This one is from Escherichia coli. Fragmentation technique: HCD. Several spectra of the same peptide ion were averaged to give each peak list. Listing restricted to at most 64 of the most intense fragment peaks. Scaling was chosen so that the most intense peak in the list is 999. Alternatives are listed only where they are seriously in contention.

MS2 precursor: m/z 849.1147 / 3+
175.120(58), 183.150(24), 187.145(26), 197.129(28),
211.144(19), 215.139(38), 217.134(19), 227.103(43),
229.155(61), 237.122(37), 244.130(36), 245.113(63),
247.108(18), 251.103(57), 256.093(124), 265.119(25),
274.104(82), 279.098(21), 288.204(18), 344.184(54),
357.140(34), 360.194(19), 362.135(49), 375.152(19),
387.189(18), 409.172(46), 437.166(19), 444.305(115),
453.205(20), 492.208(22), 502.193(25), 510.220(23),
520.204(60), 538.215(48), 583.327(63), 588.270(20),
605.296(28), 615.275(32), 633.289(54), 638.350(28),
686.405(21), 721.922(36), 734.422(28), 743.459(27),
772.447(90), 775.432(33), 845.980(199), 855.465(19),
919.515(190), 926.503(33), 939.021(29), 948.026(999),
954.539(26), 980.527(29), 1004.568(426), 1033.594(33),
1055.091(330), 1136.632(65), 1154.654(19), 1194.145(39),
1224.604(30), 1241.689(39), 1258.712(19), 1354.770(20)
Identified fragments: 175.120 is y1, 187.145 is TI-CO internal, 197.129 is TI-H2O internal, 215.139 is TI internal, 237.122 is YT-CO internal, 247.108 is YT-H2O internal, 251.103 is DY-CO internal, 256.093 is b3-H2O, 265.119 is YT internal, 274.104 is b3, 279.098 is DY internal, 288.204 is y2, 409.172 is a4, 437.166 is b4, 444.305 is y3, 510.220 is a5, 520.204 is b5-H2O, 538.215 is b5, 633.289 is b6-H2O, 686.405 is y12^2, 721.922 is y13^2, 743.459 is y6, 772.447 is y14^2, 845.980 is y15^2, 855.465 is y7-NH3, 919.515 is y16^2, 939.021 is y17-H2O^2, 948.026 is y17^2, 954.539 is y8-NH3, 1004.568 is y18^2, 1055.091 is y19^2, 1136.632 is y20^2, 1154.654 is y10-NH3, 1194.145 is y21^2, 1241.689 is y11-NH3, 1258.712 is y11, 1354.770 is y12-NH3
Sequence: GTDYTIGFFTALSTVVEAIDRLR [99%]
Modified residues: none; Monoisotopic mass: 2544.3224 Da; Share of listed intensity explained: 80%; Bond coverage: 15 of 22; Source protein: ATP-dependent 6-phosphofructokinase isozyme 1 (pfkA, P0A796); Residues: 133-155; Species: Escherichia coli; Order not fixed by the main ion series: G1-T2, S13-E17, A18-D20